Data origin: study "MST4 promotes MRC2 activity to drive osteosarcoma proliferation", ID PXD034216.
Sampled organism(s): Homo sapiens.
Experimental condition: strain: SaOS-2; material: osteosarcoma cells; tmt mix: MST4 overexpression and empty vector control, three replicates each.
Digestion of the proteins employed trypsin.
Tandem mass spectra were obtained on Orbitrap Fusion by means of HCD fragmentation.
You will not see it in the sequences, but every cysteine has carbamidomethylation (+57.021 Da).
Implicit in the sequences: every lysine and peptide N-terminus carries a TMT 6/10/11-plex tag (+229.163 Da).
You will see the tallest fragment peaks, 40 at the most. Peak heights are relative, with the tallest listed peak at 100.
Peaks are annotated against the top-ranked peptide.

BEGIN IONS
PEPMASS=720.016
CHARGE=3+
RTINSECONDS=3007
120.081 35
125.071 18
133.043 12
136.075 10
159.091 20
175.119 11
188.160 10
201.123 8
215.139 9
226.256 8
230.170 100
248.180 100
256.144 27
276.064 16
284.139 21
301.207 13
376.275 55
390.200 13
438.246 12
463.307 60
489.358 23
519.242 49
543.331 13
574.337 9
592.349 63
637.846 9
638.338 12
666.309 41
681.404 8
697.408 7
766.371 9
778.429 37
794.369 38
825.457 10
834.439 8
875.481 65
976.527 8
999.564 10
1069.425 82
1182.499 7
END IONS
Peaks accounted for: y1 +K 376.275; y2 +S 463.307; y3 +E 592.349; y4 +W 778.429; y5 +P 875.481; y5^2 438.246; y6 +T 976.527; b1 +C 390.200; b2 +E 519.242; b3 +F 666.309; b4 +Q 794.369; b6 +CD 1069.425; b7 +I 1182.499; y3-H2O 574.337; a4 766.371; internal IT 215.139; internal PW-CO 256.144; internal CD 276.064; internal PW 284.139; F immonium 120.081; C(cam) immonium 133.043; W immonium 159.091; intact tag 230.170
Peptide: CEFQCDITPWESK
Reliability: 99%
Not ruled out: none close
PTMs: only the fixed ones
Calculated monoisotopic mass: 2157.0277 Da
Backbone bonds with an ion: 11 of 12
Protein match: Integrin beta-like protein 1 (ITGBL1, O95965)
Organism: Homo sapiens